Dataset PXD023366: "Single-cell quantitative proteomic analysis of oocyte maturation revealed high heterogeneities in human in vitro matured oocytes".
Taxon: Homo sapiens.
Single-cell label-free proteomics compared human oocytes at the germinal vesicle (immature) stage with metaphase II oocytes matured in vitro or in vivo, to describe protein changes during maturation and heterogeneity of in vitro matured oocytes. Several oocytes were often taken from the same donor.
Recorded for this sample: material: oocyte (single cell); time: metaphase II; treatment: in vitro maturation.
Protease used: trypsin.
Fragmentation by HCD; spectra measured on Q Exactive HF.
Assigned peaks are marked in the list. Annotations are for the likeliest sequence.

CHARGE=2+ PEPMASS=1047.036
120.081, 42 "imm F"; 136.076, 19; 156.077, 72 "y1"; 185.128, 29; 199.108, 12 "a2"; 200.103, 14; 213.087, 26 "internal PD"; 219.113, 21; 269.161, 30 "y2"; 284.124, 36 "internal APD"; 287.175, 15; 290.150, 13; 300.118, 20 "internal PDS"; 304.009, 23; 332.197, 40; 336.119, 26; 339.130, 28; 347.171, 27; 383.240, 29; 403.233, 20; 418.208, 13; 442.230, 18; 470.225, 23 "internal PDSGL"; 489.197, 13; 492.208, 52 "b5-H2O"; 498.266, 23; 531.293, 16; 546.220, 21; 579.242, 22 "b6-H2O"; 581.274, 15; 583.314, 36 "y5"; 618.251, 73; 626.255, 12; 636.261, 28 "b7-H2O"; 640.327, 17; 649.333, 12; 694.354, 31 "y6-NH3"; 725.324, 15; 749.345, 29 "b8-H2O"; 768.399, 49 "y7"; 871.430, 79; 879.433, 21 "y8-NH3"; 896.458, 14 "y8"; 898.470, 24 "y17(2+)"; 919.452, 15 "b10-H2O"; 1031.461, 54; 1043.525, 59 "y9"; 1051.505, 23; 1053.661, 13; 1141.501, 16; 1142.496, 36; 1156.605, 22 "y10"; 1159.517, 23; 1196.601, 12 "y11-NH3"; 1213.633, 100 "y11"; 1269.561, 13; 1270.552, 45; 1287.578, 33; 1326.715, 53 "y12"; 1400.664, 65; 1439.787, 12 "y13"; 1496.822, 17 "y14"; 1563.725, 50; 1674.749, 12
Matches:
  EPAPDSGLLGLFQGQNSLLH, probability 0.99
Mods: none
Chemical formula: C93H145N25O30
Bond coverage: 12 of 19
From protein: Isochorismatase domain-containing protein 2 (ISOC2, Q96AB3)
Residues: 186-205
Taxon: Homo sapiens
Precursor neutral mass: 2092.057 Da
Order taken from the database: E1-A3, P4-S6, G14-Q15, N16-L18